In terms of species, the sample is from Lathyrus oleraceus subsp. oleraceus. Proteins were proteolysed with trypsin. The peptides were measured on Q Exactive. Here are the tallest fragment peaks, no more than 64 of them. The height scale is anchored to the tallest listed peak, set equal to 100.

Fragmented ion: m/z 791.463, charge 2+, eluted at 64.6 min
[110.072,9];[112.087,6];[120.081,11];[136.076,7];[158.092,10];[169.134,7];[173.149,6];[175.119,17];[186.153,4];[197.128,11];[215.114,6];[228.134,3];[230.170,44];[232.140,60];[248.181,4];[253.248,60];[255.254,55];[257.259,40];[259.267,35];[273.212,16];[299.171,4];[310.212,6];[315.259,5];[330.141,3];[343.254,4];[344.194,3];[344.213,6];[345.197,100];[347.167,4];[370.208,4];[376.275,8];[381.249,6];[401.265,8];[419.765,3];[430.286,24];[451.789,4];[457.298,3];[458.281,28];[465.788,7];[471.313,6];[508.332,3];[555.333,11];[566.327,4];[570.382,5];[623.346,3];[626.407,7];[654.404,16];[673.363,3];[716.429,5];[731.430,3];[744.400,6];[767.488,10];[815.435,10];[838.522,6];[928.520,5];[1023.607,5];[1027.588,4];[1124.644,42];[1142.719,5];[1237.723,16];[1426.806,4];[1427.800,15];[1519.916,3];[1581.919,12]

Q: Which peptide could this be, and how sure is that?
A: [TMT6plex]-DIPVIAAGGIVDGR
How sure: secure, 99%
Alternatives: none found

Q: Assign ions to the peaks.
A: 112.087 immonium R-NH3 | 158.092 y1-NH3 | 169.134 int(PV-CO) | 175.119 y1 | 197.128 int(PV) | 215.114 y2-NH3 | 228.134 int(GGI) | 230.170 whole tag | 232.140 y2 | 299.171 int(AGGI) | 310.212 int(IPV) | 330.141 y3-NH3 | 345.197 b1 | 347.167 y3 | 381.249 int(PVIA) | 430.286 a2 | 458.281 b2 | 555.333 b3 | 626.407 a4 | 654.404 b4 | 673.363 y7 | 744.400 y8 | 767.488 b5 | 815.435 y9 | 838.522 b6 | 928.520 y10 | 1023.607 b9 | 1027.588 y11 | 1124.644 y12 | 1237.723 y13 | 1581.919 precursor

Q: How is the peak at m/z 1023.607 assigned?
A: What appears at m/z 1023.607 is b9, namely the first 9 residues (DIPVIAAGG), charge 1+.

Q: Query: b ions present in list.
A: b1, b2, b3, b4, b5, b6 and b9.

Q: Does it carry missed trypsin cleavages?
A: Missed sites: 0.

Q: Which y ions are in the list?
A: y1, y2, y3, y7, y8, y9, y10, y11, y12 and y13.